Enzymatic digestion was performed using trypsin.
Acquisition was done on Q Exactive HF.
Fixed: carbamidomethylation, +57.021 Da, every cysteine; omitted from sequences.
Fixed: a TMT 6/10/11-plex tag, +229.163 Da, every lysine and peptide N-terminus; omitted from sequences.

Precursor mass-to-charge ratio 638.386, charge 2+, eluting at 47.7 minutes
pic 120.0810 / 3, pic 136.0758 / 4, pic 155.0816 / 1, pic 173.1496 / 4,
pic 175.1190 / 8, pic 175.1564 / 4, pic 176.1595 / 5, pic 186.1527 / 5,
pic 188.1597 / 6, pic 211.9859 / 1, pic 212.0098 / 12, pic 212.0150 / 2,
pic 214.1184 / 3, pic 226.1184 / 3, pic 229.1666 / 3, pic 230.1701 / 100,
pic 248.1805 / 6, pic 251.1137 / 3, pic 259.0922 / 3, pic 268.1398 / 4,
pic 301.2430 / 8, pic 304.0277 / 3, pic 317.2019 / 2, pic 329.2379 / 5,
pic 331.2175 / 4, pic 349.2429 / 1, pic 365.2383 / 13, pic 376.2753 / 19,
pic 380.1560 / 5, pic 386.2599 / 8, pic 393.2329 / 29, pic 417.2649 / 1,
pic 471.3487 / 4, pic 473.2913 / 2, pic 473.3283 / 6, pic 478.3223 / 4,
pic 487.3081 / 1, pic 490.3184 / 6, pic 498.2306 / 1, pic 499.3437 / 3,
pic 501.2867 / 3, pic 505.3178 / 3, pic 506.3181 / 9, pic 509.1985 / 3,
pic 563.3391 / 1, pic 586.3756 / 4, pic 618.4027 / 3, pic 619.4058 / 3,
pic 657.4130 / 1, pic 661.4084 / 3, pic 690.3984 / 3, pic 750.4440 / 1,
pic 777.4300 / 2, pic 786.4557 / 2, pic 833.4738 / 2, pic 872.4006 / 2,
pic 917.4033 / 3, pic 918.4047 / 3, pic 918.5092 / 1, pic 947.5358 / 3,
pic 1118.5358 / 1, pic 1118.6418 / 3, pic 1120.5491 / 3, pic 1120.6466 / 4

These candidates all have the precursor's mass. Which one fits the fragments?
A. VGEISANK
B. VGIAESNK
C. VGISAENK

Select C (VGISAENK). The matched b and y ions number 6 for A, 8 for B and 11 for C.

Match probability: 0.99
Peak annotations: 230.1701 [cleaved tag] | 301.2430 [a1] | 329.2379 [b1] | 376.2753 [y1] | 386.2599 [b2] | 471.3487 [a3] | 473.2913 [y2-NH3] | 490.3184 [y2] | 499.3437 [b3] | 586.3756 [b4] | 657.4130 [b5] | 690.3984 [y4] | 777.4300 [y5] | 786.4557 [b6] | 947.5358 [y7]